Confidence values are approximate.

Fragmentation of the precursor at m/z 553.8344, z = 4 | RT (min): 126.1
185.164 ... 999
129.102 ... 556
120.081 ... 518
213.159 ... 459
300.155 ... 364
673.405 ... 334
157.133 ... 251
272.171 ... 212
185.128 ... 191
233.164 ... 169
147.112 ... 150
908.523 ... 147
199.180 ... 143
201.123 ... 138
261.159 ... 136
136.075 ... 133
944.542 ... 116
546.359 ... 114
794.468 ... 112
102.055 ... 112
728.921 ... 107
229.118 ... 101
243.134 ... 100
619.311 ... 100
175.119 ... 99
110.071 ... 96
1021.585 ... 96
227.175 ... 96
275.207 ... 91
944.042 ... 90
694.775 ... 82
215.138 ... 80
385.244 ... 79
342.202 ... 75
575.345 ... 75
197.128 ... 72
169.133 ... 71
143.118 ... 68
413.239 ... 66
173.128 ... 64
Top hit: LVLADLLEPVKTSSSLATVKK
Chance of being right: 99%
Lower-ranked matches: nothing close
Calculated monoisotopic mass: 2211.3090 Da; Bond coverage: 10 of 20; Order not shown by the fragments: L1-V2, D5-L6, L7-E8, P9-V10, T12-L16, A17-V19
Peak labels:
185.164 ... 999 "a2"
129.102 ... 556 "y1-H2O"
120.081 ... 518 "?"
213.159 ... 459 "b2"
300.155 ... 364 "int LAD"
673.405 ... 334 "y13²⁺"
157.133 ... 251 "?"
272.171 ... 212 "?"
185.128 ... 191 "?"
233.164 ... 169 "?"
147.112 ... 150 "y1"
908.523 ... 147 "y17²⁺"
199.180 ... 143 "?"
201.123 ... 138 "?"
261.159 ... 136 "?"
136.075 ... 133 "?"
944.542 ... 116 "y18²⁺ isotope"
546.359 ... 114 "y5"
794.468 ... 112 "y15²⁺"
102.055 ... 112 "imm E"
728.921 ... 107 "y14-H2O²⁺"
229.118 ... 101 "?"
243.134 ... 100 "?"
619.311 ... 100 "?"
175.119 ... 99 "?"
110.071 ... 96 "?"
1021.585 ... 96 "y10"
227.175 ... 96 "?"
275.207 ... 91 "y2"
944.042 ... 90 "y18²⁺"
694.775 ... 82 "?"
215.138 ... 80 "?"
385.244 ... 79 "int LATV"
342.202 ... 75 "int DLL"
575.345 ... 75 "y11²⁺"
197.128 ... 72 "?"
169.133 ... 71 "?"
143.118 ... 68 "?"
413.239 ... 66 "int LADL"
173.128 ... 64 "?"

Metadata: Sample source (organism): Homo sapiens. The sample: method: strong cation exchange fractionation; extract: strong cation exchange peptide fraction; fraction: SCX fraction X. Cleavage enzyme: trypsin. The experiment used HCD for fragmentation.